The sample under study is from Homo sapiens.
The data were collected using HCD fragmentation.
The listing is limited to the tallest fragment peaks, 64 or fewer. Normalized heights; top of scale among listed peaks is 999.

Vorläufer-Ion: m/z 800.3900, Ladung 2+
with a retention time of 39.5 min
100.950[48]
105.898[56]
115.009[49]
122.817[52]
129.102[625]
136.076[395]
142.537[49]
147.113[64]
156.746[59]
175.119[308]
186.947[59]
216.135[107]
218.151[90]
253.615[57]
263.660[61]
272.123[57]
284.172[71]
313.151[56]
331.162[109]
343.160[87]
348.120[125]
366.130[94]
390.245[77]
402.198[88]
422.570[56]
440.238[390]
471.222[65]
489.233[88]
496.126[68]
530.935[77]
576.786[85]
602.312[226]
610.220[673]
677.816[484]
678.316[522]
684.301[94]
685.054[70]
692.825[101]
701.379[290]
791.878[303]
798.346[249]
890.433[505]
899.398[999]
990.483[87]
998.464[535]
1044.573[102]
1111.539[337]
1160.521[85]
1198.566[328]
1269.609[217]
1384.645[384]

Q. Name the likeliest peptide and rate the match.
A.
* SKDASLVTNEDHQR, probability 99%

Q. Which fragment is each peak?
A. 175.119 y_1+; 216.135 b_2+; 313.151 b_3-H2O+; 331.162 b_3+; 402.198 b_4+; 440.238 y_3+; 471.222 b_5-H2O+; 489.233 b_5+; 602.312 b_6+; 684.301 y_5+; 692.825 y_12++; 701.379 b_7+; 791.878 p-NH3++; 798.346 y_6+; 899.398 y_7+; 998.464 y_8+; 1111.539 y_9+; 1160.521 b_11+; 1198.566 y_10+; 1269.609 y_11+; 1384.645 y_12+